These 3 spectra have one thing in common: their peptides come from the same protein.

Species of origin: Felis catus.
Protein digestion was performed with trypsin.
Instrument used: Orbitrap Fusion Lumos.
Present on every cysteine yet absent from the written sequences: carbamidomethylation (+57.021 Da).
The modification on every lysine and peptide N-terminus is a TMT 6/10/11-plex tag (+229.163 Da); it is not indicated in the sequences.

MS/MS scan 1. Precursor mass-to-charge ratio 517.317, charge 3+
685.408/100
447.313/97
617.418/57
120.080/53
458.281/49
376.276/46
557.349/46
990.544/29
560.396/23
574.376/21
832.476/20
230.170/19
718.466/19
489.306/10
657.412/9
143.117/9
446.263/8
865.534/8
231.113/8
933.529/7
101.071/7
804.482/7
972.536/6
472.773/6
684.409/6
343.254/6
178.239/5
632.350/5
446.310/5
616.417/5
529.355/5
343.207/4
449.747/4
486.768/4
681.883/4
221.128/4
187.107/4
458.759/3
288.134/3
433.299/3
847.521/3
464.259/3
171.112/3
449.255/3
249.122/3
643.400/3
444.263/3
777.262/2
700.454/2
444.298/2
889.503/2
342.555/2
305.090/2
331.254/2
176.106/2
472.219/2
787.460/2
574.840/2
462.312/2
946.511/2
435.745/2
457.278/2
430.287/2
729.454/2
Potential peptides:
#1 LDVQFTGLAK (prob. 99%)
Ion assignments: b4+ at 685.408, y2+ at 447.313, y4+ at 617.418, Imm-F at 120.080, b2+ at 458.281, y1+ at 376.276, b3+ at 557.349, b7+ at 990.544, y3+ at 560.396, b5+ at 832.476, intact tag at 230.170, y5+ at 718.466, a4+ at 657.412, int. GL-CO at 143.117, y6+ at 865.534, int. FT-H2O at 231.113, b6+ at 933.529, Imm-Q at 101.071, a5+ at 804.482, b7-H2O+ at 972.536, b1+ at 343.254, a3+ at 529.355, int. FT-CO at 221.128, y6-H2O+ at 847.521, int. GL at 171.112, int. FT at 249.122, y5-H2O+ at 700.454, a2+ at 430.287

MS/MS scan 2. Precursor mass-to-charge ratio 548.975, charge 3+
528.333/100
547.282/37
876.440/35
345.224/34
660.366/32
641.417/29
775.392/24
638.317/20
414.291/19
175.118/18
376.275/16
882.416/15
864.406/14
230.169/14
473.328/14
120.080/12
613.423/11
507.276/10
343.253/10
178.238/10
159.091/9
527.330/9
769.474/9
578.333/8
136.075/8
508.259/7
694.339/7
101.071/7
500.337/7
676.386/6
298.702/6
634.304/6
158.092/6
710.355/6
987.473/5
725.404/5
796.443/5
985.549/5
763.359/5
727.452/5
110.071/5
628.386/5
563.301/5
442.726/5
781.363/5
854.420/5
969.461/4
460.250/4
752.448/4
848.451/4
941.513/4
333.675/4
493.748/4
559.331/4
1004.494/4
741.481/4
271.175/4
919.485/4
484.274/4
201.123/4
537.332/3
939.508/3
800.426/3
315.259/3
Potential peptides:
#1 IANLQTDLSDGLR (prob. 99%)
Ion assignments: b3+ at 528.333, y5+ at 547.282, y8+ at 876.440, y3+ at 345.224, y6+ at 660.366, b4+ at 641.417, y7+ at 775.392, b2+ at 414.291, y1+ at 175.118, intact tag at 230.169, a4+ at 613.423, b1+ at 343.253, b5+ at 769.474, Imm-Q at 101.071, a3+ at 500.337, y1-NH3+ at 158.092, y9-NH3+ at 987.473, b7+ at 985.549, y4+ at 460.250, b5-NH3+ at 752.448, y9-H2O++ at 493.748, y9+ at 1004.494, a5+ at 741.481, y2-NH3+ at 271.175, int. LS at 201.123, a1+ at 315.259

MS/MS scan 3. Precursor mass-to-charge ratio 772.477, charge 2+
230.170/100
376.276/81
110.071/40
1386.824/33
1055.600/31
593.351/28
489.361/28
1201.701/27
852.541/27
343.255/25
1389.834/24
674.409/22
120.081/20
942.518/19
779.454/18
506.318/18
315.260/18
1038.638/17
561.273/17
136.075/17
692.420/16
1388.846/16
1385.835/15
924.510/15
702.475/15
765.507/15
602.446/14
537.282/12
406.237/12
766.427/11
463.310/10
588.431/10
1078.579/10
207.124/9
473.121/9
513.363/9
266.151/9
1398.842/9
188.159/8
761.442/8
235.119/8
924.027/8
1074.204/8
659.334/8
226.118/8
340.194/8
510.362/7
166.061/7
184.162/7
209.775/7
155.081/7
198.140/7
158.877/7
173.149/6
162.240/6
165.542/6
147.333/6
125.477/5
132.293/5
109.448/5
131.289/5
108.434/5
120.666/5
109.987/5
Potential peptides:
#1 LYSVSYLLK (prob. 99%)
Ion assignments: intact tag at 230.170, y1+ at 376.276, b7+ at 1055.600, b3+ at 593.351, y2+ at 489.361, y8+ at 1201.701, y5+ at 852.541, b1+ at 343.255, b4-H2O+ at 674.409, b6+ at 942.518, b5+ at 779.454, b2+ at 506.318, a1+ at 315.260, y7+ at 1038.638, Imm-Y at 136.075, b4+ at 692.420, b6-H2O+ at 924.510, y4+ at 765.507, y3+ at 602.446, b5-H2O+ at 761.442

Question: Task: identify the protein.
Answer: Calponin-homology (CH) domain-containing protein (FLNA, A0ABI7VSR4).